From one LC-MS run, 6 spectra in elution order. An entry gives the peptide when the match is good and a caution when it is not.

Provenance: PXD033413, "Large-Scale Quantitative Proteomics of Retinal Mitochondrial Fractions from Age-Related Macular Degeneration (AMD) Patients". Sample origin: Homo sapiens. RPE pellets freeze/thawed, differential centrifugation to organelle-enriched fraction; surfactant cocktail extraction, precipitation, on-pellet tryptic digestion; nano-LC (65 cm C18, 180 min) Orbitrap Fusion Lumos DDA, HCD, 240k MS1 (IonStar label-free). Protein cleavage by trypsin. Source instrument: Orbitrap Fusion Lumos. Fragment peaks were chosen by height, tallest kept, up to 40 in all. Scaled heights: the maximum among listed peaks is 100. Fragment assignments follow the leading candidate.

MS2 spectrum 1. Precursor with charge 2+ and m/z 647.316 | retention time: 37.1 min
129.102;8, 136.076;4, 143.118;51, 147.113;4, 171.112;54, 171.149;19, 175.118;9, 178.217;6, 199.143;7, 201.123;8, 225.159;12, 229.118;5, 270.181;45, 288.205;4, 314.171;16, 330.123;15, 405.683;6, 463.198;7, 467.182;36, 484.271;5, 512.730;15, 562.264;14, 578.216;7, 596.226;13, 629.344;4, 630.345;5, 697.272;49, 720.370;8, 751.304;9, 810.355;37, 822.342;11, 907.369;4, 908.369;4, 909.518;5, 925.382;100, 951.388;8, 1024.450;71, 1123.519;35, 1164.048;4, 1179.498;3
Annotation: a2+ at 143.118, b2+ at 171.112, int VV-CO at 171.149, int VV at 199.143, int DI-CO at 201.123, int DI at 229.118, b3+ at 270.181, int VVD at 314.171, y2+ at 330.123, y6++ at 405.683, y7++ at 463.198, y3+ at 467.182, b5+ at 484.271, y8++ at 512.730, y9++ at 562.264, y4-H2O+ at 578.216, y4+ at 596.226, y5+ at 697.272, y6+ at 810.355, y7-H2O+ at 907.369, y7-H2O+ M+1 at 908.369, y7+ at 925.382, y8+ at 1024.450, y9+ at 1123.519
First choice: AVVVDITEHC(+71.04)H
Confidence: likely, 75%

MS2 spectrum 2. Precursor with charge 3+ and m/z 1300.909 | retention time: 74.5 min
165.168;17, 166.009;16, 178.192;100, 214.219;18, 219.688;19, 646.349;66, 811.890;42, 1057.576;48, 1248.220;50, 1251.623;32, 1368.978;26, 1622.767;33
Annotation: y6+ at 646.349, y15++ at 811.890, y12+ at 1251.623, y15+ at 1622.767
First choice: SAPGC(+57.02)QEQTANNPTESDTLEFPNC(+57.02)PGSNHLPSSLSR selected as M+1
Confidence: toss-up, 55%

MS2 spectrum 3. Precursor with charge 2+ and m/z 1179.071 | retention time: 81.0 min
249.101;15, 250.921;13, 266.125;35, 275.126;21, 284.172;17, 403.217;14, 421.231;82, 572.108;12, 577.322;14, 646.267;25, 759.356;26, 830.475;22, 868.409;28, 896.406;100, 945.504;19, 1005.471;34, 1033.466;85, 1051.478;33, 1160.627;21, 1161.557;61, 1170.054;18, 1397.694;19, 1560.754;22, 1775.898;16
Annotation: b2-NH3+ at 249.101, b2+ at 266.125, y7+ at 830.475, b16-H2O++ at 868.409, y8+ at 945.504, parent-NH3++ at 1170.054, y16+ at 1775.898
First choice: HQSLDSQSENATIDLNSVLER selected as M+1
Confidence: toss-up, 60%

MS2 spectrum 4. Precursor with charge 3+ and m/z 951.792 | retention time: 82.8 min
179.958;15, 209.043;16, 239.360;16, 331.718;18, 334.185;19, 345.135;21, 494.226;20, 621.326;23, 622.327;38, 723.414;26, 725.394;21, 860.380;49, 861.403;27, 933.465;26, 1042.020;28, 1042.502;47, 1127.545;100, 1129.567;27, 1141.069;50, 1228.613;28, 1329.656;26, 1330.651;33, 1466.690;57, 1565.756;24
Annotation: y7+ at 860.380, y19++ at 1042.020, y10+ at 1127.545, y21++ at 1141.069, y11+ at 1228.613, y12+ at 1329.656, y12+ M+1 at 1330.651, y13+ at 1466.690, y14+ at 1565.756
First choice: VTGGEEPTPSVAYVHTTPGLPSGWEER
Confidence: very likely, 90%
Intensity explained: 52% | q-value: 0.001 | Protein match: E3 ubiquitin-protein ligase NEDD4-like (NEDD4L, Q96PU5)

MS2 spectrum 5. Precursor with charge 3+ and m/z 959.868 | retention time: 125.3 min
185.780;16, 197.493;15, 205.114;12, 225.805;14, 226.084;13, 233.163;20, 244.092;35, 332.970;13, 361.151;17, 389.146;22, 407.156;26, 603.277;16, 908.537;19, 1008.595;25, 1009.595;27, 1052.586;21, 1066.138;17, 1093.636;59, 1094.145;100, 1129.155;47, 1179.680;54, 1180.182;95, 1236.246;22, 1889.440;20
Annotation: b2-H2O+ at 226.084, b2+ at 244.092, b3-H2O+ at 389.146, b3+ at 407.156, b5-H2O+ at 603.277, y16++ at 908.537, y18++ at 1008.595, b19-H2O++ at 1009.595, y9+ at 1052.586, y20++ at 1093.636, y20++ M+1 at 1094.145, y21++ at 1129.155, y22++ at 1179.680, y22++ M+1 at 1180.182, y23++ at 1236.246
First choice: ENYLTAGLTVGQVR(+14.02)PLVPLQPVTQNR
Confidence: long shot, 35%

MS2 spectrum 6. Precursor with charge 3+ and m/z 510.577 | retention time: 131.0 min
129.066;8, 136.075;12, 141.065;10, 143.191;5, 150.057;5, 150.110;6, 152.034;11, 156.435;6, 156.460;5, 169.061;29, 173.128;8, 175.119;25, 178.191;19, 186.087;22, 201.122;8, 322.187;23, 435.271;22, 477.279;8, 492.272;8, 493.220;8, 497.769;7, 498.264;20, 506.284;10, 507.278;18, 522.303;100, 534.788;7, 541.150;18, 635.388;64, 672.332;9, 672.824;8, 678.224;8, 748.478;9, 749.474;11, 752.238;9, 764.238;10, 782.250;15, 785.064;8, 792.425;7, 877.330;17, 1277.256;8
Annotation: b2-NH3+ at 169.061, int SL-CO at 173.128, y1+ at 175.119, b2+ at 186.087, int SL at 201.122, y2+ at 322.187, y3+ at 435.271, y4+ at 522.303, b5+ at 541.150, y5+ at 635.388, y12++ at 672.824, y6+ at 748.478, b8-H2O+ at 764.238, b8+ at 782.250, b9-H2O+ at 877.330
First choice: GQSEDPGSLLSLFR with an aluminium ion in place of three protons (+23.958 Da) (unlocalised)
Confidence: very likely, 90%
Protein match: Amino acid transporter heavy chain SLC3A2 (SLC3A2, P08195)